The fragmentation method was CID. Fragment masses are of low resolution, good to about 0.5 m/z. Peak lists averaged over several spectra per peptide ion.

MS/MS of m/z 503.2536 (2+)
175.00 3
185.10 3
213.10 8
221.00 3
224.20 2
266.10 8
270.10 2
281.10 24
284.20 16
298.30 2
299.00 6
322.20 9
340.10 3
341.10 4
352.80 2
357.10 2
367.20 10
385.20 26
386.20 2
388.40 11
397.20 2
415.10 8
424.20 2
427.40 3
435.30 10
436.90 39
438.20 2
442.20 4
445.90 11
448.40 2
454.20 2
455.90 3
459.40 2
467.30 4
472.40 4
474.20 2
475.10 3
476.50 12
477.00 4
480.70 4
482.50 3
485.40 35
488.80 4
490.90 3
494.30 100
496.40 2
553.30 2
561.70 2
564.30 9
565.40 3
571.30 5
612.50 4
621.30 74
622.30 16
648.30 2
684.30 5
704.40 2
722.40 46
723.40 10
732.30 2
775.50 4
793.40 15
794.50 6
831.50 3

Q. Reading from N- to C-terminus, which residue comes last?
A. R, that is, arginine.

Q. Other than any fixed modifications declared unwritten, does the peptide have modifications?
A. No, nothing to report.

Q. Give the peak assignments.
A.
322.20 → y2 +FR
435.30 → y3 +I
564.30 → y4 +E
621.30 → y5 +G
722.40 → y6 +T
793.40 → y7 +A
445.90 → y8^2 +P
213.10 → b2 +DP
284.20 → b3 +A
385.20 → b4 +T
442.20 → b5 +G
571.30 → b6 +E
684.30 → b7 +I
831.50 → b8 +F
704.40 → y6-H2O
775.50 → y7-H2O
388.40 → y7-H2O^2
436.90 → y8-H2O^2
266.10 → b3-H2O
367.20 → b4-H2O
424.20 → b5-H2O
553.30 → b6-H2O
185.10 → a2
494.30 → parent-H2O^2
386.20 → b4 M+1
565.40 → y4 M+1
622.30 → y5 M+1
723.40 → y6 M+1
794.50 → y7 M+1

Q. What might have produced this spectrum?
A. DPATGEIFR
Conf.: very strong, 99%

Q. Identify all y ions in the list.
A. y2, y3, y4, y5, y6, y7 and y8.